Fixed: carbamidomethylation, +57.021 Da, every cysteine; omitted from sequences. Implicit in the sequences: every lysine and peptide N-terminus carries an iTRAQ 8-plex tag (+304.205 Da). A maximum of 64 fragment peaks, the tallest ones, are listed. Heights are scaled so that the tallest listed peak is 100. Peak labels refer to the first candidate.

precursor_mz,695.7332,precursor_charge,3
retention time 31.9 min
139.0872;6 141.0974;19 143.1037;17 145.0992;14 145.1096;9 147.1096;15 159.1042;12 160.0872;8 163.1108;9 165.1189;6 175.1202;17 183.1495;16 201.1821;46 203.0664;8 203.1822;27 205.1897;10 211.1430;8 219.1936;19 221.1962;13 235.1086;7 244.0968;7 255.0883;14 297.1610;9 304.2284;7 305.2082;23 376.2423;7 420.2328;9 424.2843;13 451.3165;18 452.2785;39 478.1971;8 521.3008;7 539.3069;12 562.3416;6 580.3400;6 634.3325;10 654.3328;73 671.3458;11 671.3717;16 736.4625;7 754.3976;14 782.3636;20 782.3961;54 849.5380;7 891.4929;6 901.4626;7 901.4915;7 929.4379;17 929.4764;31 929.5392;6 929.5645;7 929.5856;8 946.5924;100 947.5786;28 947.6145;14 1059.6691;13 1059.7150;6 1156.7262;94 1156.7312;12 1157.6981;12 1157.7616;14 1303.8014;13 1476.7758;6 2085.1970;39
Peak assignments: 175.12 y1, 736.46 y3, 849.54 y4, 946.59 y5, 1059.67 y6, 1156.73 y7, 1303.80 y8, 452.28 b1, 539.31 b2, 654.33 b3, 782.40 b4, 929.48 b5, 929.56 y5-17, 521.30 b2-18, 424.28 a1, 754.40 a4, 901.46 a5, 2085.20 parent
Plausible peptides:
1. FSDQFPLPLKER [0.99]
Mods: only the fixed ones; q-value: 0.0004; Observed mass: 2084.178 Da

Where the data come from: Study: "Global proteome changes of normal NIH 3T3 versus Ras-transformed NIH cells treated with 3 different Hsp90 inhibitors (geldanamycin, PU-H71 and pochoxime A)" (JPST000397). This sample is of Mus musculus origin. The peptides result from digestion with trypsin. MS used: TripleTOF 5600.